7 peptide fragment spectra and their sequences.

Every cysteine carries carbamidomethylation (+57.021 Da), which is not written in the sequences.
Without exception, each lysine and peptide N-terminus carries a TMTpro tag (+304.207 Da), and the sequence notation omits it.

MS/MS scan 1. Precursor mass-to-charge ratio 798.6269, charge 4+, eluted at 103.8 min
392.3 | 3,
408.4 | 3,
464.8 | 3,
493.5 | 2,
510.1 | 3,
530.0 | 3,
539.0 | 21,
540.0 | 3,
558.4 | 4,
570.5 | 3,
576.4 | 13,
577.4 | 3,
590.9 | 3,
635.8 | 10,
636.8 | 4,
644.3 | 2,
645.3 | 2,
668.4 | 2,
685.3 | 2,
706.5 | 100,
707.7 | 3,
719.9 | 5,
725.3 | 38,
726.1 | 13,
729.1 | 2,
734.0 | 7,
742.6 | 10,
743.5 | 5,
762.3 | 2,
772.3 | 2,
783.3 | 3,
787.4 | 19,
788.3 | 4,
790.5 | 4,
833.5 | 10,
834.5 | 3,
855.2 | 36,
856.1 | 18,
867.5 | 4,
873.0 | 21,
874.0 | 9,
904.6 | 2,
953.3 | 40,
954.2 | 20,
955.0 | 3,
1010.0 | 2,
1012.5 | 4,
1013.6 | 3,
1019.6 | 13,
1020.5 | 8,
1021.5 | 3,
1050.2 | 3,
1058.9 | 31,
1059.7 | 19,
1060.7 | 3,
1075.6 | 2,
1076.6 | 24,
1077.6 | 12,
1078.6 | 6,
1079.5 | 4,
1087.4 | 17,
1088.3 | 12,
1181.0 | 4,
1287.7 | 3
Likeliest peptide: SPSPCWGPNPVPYPGDLGCHESSPHR - probable
Modified residues: only the fixed ones
Monoisotopic mass: 3190.4674 Da
Species: Homo sapiens
Explained peaks: y19+++ = 706.5 | y17++ = 953.3 | y13++ or y20+++ = 725.3 | y15++ = 855.2 | y19++ = 1058.9 | b7 = 1076.6 | b7++ = 539.0 | y21+++ = 787.4 | y20++ = 1087.4 | b3 = 576.4 | b6 = 1019.6 | b7 isotope = 1077.6 | b5 = 833.5 | b11++ = 742.6 | y17+++ = 635.8 | b6 isotope = 1020.5 | b3-H2O = 558.4 | b5 isotope = 834.5 | b3 isotope = 577.4 | b9 = 1287.7 | y18++ = 1010.0 | y16++ = 904.6

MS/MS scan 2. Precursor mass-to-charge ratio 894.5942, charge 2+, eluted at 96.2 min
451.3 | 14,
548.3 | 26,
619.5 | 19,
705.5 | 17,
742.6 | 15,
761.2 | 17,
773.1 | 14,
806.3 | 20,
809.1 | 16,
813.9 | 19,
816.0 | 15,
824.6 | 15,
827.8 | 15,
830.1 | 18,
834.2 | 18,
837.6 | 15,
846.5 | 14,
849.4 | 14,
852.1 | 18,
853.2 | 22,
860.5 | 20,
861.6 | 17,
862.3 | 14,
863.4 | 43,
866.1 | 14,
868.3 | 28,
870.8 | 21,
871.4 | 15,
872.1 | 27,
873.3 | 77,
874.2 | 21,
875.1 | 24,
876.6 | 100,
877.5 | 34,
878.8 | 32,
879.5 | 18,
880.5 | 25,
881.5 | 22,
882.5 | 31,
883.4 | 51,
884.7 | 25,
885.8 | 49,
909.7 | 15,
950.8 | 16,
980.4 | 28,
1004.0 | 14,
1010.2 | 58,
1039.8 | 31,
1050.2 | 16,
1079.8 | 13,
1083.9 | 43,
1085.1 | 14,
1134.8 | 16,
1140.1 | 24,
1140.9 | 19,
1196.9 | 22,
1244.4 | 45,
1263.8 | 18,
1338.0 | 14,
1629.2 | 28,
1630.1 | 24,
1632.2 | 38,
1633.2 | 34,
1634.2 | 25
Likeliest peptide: STVISLKK - probable
Modified residues: only the fixed ones
Monoisotopic mass: 1787.1702 Da
Species: Homo sapiens
Explained peaks: y2 = 883.4 | parent-H2O++ = 885.8 | y4 = 1083.9 | y5 = 1196.9 | b4 = 705.5 | y1 = 451.3 | b7 = 1338.0

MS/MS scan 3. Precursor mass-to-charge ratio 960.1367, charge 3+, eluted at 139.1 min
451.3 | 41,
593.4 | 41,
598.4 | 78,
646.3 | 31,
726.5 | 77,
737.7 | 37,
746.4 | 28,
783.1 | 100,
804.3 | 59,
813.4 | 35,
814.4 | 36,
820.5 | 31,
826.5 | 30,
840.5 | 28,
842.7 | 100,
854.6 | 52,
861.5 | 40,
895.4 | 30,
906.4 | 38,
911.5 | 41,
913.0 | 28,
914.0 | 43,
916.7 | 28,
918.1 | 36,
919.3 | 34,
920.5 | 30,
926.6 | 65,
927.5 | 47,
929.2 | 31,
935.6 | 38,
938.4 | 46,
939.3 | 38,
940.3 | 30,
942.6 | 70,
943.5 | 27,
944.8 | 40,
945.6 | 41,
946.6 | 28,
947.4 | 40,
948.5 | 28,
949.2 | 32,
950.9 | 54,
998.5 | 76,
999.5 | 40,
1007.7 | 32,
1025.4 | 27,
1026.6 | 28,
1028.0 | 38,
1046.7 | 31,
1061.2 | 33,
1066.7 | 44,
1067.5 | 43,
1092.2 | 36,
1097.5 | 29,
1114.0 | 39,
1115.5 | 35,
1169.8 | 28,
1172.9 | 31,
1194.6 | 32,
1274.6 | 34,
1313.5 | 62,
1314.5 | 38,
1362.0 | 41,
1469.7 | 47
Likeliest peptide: MVDYIVEYDYDAVHDDELTIR - probable
Modified residues: only the fixed ones
Monoisotopic mass: 2877.3703 Da
Species: Homo sapiens
Explained peaks: y8 = 998.5 | b5 = 926.6 | y7 = 861.5 | y8 isotope = 999.5 | b4 = 813.4 | y19++ = 1172.9 | y9 = 1097.5 | y6 = 746.4 | b6 = 1025.4

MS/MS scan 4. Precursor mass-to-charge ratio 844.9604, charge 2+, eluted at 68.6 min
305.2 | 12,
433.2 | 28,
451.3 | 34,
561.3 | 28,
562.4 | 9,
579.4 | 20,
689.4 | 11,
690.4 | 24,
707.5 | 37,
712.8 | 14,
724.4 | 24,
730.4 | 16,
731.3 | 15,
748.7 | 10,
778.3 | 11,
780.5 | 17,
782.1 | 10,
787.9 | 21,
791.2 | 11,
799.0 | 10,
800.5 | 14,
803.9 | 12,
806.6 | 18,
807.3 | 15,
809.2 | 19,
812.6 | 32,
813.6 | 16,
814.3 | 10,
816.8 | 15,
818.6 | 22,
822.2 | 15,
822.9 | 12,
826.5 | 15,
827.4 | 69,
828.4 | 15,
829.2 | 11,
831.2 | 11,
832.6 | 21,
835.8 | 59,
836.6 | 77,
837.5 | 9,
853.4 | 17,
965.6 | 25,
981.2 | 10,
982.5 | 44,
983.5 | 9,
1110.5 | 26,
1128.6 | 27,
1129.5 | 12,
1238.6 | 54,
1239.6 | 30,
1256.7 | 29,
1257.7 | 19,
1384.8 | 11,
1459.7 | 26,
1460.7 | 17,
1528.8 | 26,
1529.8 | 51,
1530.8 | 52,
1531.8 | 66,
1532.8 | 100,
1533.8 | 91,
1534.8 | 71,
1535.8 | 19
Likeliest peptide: QQYEEQQK - secure
Modified residues: only the fixed ones
Monoisotopic mass: 1687.9026 Da
Species: Homo sapiens
Explained peaks: parent-H2O++ = 835.8 | b7 = 1238.6 | b5 = 982.5 | y3 = 707.5 | y1 = 451.3 | y7 = 1256.7 | b1 = 433.2 | b2 = 561.3 | y6 = 1128.6 | b6 = 1110.5 | y5 = 965.6 | b3 = 724.4 | y3-NH3 = 690.4 | y2 = 579.4 | y7 isotope = 1257.7 | b4 = 853.4 | y6 isotope = 1129.5 | y3-H2O = 689.4 | b5 isotope = 983.5

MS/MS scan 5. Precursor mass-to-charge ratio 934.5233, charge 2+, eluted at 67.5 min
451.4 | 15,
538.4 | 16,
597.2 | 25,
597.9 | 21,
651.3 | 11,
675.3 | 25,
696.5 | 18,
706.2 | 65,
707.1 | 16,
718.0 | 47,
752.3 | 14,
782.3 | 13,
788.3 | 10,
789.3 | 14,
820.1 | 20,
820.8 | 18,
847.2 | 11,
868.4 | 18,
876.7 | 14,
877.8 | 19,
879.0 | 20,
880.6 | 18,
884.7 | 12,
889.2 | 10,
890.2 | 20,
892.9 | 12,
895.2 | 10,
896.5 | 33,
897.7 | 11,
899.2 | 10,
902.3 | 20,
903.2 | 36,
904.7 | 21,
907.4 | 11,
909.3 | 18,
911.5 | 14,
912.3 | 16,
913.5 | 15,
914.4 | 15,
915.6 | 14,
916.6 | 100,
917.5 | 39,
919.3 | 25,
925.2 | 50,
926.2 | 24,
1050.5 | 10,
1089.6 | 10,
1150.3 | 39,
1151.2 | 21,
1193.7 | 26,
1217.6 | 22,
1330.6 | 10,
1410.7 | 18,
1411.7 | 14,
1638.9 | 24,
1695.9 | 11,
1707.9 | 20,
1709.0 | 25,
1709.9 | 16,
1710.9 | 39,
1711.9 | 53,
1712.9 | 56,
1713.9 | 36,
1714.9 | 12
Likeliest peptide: SAPDRQEEISK - probable
Modified residues: only the fixed ones
Monoisotopic mass: 1867.0296 Da
Species: Homo sapiens
Explained peaks: parent-H2O++ = 925.2 | y7 = 1193.7 | b4 = 675.3 | b8 = 1217.6 | y5 = 909.3 | y2 = 538.4 | y1 = 451.4 | y3 = 651.3 | b9 = 1330.6

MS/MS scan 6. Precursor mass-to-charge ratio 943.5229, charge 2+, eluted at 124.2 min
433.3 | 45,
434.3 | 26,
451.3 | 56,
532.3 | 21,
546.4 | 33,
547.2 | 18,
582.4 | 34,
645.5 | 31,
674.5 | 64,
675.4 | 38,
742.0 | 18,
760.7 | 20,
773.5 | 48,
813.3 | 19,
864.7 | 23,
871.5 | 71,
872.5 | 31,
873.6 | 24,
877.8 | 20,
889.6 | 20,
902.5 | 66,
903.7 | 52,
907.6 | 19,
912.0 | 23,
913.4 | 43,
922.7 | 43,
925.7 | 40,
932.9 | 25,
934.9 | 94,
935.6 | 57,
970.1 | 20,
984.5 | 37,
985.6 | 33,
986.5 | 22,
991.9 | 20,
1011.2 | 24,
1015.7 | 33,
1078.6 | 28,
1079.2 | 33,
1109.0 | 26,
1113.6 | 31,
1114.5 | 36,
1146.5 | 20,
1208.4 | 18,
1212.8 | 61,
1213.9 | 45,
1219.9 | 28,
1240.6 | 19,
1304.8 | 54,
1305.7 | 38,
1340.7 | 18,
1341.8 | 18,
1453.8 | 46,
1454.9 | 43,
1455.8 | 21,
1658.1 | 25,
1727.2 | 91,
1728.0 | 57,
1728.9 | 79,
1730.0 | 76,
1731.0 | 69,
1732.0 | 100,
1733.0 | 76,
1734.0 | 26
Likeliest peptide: QLQVELCEMK - secure
Modified residues: only the fixed ones
Monoisotopic mass: 1885.0298 Da
Species: Homo sapiens
Explained peaks: parent-H2O++ = 934.9 | y4 = 871.5 | b5 = 902.5 | b3 = 674.5 | y7 = 1212.8 | y1 = 451.3 | b8 = 1304.8 | b4 = 773.5 | y9 = 1453.8 | y7 isotope = 1213.9 | b1 = 433.3 | y9 isotope = 1454.9 | b8 isotope = 1305.7 | y5 = 984.5 | y2 = 582.4 | b2 = 546.4 | b6 = 1015.7 | y4 isotope = 872.5 | y6 = 1113.6 | y8 = 1340.7 | y8 isotope = 1341.8

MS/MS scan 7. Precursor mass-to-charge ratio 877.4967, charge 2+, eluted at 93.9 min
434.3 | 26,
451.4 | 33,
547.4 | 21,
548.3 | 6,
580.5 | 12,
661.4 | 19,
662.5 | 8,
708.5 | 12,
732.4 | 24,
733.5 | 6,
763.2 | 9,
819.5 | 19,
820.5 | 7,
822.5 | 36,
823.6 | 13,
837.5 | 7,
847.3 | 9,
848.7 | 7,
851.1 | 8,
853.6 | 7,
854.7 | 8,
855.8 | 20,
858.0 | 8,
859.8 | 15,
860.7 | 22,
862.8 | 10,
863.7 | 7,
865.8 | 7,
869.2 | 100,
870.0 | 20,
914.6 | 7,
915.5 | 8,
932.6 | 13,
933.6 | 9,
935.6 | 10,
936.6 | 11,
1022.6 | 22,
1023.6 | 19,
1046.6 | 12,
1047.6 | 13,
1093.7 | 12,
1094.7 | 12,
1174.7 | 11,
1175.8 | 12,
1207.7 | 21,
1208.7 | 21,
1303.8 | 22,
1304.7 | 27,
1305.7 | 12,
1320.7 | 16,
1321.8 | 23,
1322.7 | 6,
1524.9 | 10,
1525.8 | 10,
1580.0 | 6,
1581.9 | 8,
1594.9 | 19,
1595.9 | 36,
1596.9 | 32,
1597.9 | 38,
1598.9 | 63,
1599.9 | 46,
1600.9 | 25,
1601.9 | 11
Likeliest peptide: EINASLNQEK - secure
Modified residues: only the fixed ones
Monoisotopic mass: 1752.9867 Da
Species: Homo sapiens
Explained peaks: y4 = 822.5 | y1 = 451.4 | b1 = 434.3 | b4 = 732.4 | b9 or y9-NH3 = 1303.8 | y6 = 1022.6 | b2 = 547.4 | y8 = 1207.7 | b5 = 819.5 | b3 = 661.4 | y9 = 1320.7 | y4 isotope = 823.6 | b6 = 932.6 | y2 = 580.5 | b7 = 1046.6 | y3 = 708.5 | y7 = 1093.7 | b8 = 1174.7 | y5 = 935.6 | b6 isotope = 933.6 | b3 isotope = 662.5 | b6-NH3 = 915.5 | b6-H2O = 914.6 | b5 isotope = 820.5 | b4 isotope = 733.5 | b2 isotope = 548.3

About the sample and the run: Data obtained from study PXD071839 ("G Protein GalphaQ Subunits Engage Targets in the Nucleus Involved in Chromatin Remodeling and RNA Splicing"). Sample source (organism): Homo sapiens. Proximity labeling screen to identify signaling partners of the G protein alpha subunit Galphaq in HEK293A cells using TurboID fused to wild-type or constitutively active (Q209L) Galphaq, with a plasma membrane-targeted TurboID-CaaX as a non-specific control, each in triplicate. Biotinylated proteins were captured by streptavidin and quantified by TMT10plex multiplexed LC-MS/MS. Experimental condition: strain: HEK293A; material: cells; extract: streptavidin pulldown of biotinylated proteins; multiplexed conditions: Galphaq(Q209L)-TurboID, Galphaq(wild type)-TurboID, TurboID-CaaX control. Enzyme used for proteolysis: trypsin. Peptides were fragmented with CID and the spectra were recorded on Orbitrap Fusion. Fragment tolerance: 0.5 m/z.